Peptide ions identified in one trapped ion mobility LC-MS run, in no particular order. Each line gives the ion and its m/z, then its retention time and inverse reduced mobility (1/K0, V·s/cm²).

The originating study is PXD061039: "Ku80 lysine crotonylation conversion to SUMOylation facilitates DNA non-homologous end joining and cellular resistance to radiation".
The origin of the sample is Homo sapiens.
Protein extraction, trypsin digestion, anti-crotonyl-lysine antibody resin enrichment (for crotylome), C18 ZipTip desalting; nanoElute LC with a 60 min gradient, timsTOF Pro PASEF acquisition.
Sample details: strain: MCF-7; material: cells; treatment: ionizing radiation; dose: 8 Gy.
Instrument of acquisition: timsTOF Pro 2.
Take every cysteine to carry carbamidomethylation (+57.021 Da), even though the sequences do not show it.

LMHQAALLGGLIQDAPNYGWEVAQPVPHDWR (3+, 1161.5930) RT 75.7 min; 1/K0 = 1.089
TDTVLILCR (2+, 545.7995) RT 34.7 min; 1/K0 = 0.882
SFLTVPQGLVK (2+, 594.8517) RT 52.6 min; 1/K0 = 0.927
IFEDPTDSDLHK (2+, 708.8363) RT 18.3 min; 1/K0 = 1.006
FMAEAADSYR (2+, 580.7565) RT 16.9 min; 1/K0 = 0.895
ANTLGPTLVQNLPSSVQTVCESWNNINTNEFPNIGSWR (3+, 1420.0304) RT 83.4 min; 1/K0 = 1.191
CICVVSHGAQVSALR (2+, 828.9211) RT 22.4 min; 1/K0 = 1.152
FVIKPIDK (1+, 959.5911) RT 17.6 min; 1/K0 = 1.150
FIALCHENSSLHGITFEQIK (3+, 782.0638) RT 45.2 min; 1/K0 = 0.966
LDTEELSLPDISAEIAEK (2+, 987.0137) RT 71.1 min; 1/K0 = 1.196
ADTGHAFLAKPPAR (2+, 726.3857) RT 8.7 min; 1/K0 = 1.058
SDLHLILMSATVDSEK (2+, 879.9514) RT 51.4 min; 1/K0 = 1.130
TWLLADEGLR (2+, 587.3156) RT 50.3 min; 1/K0 = 0.905
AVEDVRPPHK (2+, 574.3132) RT 4.4 min; 1/K0 = 0.891
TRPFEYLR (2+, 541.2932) RT 17.6 min; 1/K0 = 0.904
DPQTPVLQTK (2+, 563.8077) RT 14.9 min; 1/K0 = 0.870
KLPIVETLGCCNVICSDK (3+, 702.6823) RT 46.6 min; 1/K0 = 0.886
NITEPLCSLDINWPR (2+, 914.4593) RT 71.2 min; 1/K0 = 1.125
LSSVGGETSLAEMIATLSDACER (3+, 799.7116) RT 81.7 min; 1/K0 = 1.045
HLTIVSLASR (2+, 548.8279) RT 24.2 min; 1/K0 = 0.883
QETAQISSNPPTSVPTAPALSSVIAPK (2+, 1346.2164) RT 58.4 min; 1/K0 = 1.353
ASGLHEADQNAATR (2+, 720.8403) RT 2.7 min; 1/K0 = 0.992
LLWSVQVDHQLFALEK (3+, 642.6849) RT 69.7 min; 1/K0 = 0.844
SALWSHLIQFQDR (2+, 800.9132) RT 54.3 min; 1/K0 = 1.071
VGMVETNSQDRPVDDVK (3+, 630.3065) RT 15.2 min; 1/K0 = 0.886
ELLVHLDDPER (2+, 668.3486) RT 31.3 min; 1/K0 = 0.974
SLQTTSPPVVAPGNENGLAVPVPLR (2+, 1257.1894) RT 63.7 min; 1/K0 = 1.315
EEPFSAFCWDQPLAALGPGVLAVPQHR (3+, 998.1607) RT 83.0 min; 1/K0 = 1.045
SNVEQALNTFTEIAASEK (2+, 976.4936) RT 69.3 min; 1/K0 = 1.198
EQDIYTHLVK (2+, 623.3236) RT 19.9 min; 1/K0 = 0.980
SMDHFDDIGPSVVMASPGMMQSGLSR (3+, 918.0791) RT 64.7 min; 1/K0 = 1.006
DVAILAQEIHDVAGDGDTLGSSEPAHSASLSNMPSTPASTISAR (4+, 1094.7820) RT 69.2 min; 1/K0 = 1.244
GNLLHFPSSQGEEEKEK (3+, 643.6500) RT 17.5 min; 1/K0 = 0.914
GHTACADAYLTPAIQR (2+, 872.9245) RT 23.5 min; 1/K0 = 1.079
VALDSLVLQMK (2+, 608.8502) RT 58.3 min; 1/K0 = 0.954
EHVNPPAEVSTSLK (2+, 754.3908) RT 16.6 min; 1/K0 = 1.048
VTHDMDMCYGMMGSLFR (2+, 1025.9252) RT 59.6 min; 1/K0 = 1.198
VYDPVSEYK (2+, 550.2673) RT 21.2 min; 1/K0 = 0.912
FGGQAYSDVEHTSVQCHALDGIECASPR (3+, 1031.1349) RT 38.4 min; 1/K0 = 1.068
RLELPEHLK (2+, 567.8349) RT 14.1 min; 1/K0 = 0.911
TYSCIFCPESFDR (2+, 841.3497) RT 49.7 min; 1/K0 = 1.065